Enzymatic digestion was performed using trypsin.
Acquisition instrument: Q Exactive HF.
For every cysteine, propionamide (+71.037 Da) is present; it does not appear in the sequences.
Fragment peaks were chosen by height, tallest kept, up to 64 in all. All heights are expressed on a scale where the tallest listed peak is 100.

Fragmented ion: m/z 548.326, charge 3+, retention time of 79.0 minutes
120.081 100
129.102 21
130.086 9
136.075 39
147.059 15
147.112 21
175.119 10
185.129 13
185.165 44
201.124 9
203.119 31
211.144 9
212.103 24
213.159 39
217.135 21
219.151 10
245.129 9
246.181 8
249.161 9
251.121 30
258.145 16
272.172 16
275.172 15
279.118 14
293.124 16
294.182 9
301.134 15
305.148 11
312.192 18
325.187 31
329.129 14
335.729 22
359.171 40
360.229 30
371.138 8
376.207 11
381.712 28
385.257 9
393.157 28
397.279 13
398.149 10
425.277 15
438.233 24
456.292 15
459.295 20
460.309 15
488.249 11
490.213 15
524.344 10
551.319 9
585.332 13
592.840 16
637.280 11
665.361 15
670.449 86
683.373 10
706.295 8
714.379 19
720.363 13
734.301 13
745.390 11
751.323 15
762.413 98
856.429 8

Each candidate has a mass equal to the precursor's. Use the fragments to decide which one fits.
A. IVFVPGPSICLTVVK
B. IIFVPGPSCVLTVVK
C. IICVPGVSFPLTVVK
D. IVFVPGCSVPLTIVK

Selected: D, IVFVPGCSVPLTIVK. Count of matched b and y ions: 6 for A, 2 for B, 2 for C and 10 for D.

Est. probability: 0.99
Ion assignments: 120.081 (Imm-F), 129.102 (y1-H2O), 130.086 (y1-NH3), 147.112 (y1), 185.165 (a2), 213.159 (b2), 246.181 (y2), 294.182 (int PLT-H2O), 312.192 (int PLT), 329.129 (int PGC), 335.729 (y6^2), 360.229 (b3), 385.257 (y7^2), 425.277 (int PLTI), 459.295 (b4), 460.309 (y4), 524.344 (int PLTIV), 592.840 (y11^2), 670.449 (y6), 856.429 (b8-H2O)
Probable co-eluting peptide: FMNPFNMPNLYQK [z=3] - 275.172 (y2), 279.118 (b2), 393.157 (b3), 438.233 (y3), 490.213 (b4), 551.319 (y4), 637.280 (b5), 665.361 (y5), 751.323 (b6), 762.413 (y6)